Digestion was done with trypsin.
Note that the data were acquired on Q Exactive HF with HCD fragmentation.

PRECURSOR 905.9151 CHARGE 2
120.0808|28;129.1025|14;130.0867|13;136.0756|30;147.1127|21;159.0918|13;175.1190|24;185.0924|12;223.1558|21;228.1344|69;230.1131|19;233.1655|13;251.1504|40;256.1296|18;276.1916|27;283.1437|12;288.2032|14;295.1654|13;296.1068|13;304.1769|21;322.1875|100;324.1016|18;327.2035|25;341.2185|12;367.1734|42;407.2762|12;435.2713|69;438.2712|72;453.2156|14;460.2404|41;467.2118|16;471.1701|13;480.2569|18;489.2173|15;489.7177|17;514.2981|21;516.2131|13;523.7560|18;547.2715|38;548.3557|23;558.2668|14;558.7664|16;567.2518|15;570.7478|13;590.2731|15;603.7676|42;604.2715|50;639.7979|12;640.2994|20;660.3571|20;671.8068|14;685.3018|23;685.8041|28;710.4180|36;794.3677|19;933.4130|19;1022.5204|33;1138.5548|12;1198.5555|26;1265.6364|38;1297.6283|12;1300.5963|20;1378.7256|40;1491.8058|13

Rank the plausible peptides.
TQHLSNDHIC[+57.0215]YFLY
Est. probability: 0.99

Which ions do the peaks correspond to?
* 120.0808 = immonium F
* 136.0756 = immonium Y
* 230.1131 = b2
* 295.1654 = y2
* 367.1734 = b3
* 467.2118 = b8^2+
* 480.2569 = b4
* 523.7560 = b9^2+
* 603.7676 = b10^2+
* 604.2715 = b10^2+ iso1
* 685.3018 = b11^2+
* 685.8041 = b11^2+ iso1
* 933.4130 = b8